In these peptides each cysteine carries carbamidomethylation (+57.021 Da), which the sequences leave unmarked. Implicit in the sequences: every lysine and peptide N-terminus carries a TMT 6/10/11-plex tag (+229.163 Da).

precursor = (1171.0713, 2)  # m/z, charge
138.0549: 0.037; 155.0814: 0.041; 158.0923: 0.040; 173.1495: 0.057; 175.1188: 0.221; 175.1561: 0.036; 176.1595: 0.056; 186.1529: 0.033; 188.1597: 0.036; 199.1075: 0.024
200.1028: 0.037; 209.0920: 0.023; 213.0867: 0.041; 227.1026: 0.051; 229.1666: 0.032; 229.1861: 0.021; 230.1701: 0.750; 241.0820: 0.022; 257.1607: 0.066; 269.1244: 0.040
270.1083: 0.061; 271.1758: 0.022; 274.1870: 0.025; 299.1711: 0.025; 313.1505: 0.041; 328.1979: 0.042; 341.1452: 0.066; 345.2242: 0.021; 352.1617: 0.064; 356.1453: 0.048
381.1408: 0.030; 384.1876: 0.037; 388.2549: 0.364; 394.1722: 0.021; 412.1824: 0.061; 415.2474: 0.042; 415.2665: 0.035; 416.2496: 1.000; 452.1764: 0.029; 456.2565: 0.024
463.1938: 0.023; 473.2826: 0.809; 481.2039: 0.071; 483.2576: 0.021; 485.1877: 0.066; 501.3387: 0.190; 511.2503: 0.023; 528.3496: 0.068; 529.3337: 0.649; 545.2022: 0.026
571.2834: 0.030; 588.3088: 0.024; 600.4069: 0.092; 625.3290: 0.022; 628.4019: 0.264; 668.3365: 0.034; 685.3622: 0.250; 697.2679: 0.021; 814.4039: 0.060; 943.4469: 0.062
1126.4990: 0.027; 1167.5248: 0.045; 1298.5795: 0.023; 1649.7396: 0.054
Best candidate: WIVPGGGM(ox)EPEEEPDGAAVR
How sure: firm
Competing matches: n/a
Modified residues: oxidation on M8
Calculated mass: 2340.1259 Da
Error: +0.9 ppm
Intensity explained: 86%
Bond coverage: 12 of 19
From protein: Diphosphoinositol polyphosphate phosphohydrolase 3-alpha (Nudt11, D3ZYH3)
Measured neutral mass: 2340.128 Da
Order not fixed by the main ion series: P4-M8, E9-E11, G16-A17
Fragment annotation: 155.0814 (internal PG), 158.0923 (y(1)-NH3+), 175.1188 (y(1)+), 199.1075 (internal EP-CO), 200.1028 (internal GAA), 209.0920 (internal EP-H2O), 213.0867 (internal PD), 227.1026 (internal EP), 230.1701 (cleaved tag), 257.1607 (y(2)-NH3+), 269.1244 (internal PGGG), 270.1083 (internal PDG), 274.1870 (y(2)+), 299.1711 (internal GAAV), 328.1979 (y(3)-NH3+), 341.1452 (internal PDGA), 345.2242 (y(3)+), 356.1453 (internal EPE), 388.2549 (a(1)+), 412.1824 (internal PDGAA), 416.2496 (b(1)+), 456.2565 (y(5)-NH3+), 473.2826 (y(5)+), 485.1877 (internal EPEE), 501.3387 (a(2)+), 511.2503 (internal PDGAAV), 529.3337 (b(2)+), 545.2022 (internal PGGGM(ox)E), 571.2834 (y(6)-NH3+), 588.3088 (y(6)+), 600.4069 (a(3)+), 628.4019 (b(3)+), 668.3365 (y(7)-NH3+), 685.3622 (y(7)+), 697.2679 (internal PEEEPD), 814.4039 (y(8)+), 943.4469 (y(9)+), 1298.5795 (y(12)+), 1649.7396 (y(17)-CH4SO+)

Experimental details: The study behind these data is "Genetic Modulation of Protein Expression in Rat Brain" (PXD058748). The biological material was derived from Rattus norvegicus. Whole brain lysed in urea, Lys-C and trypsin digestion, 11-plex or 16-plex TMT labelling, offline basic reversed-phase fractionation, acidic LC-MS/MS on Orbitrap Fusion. Recorded for this sample: material: whole brain. The enzyme used for digestion was trypsin. Instrument: Orbitrap Fusion; fragmentation: HCD.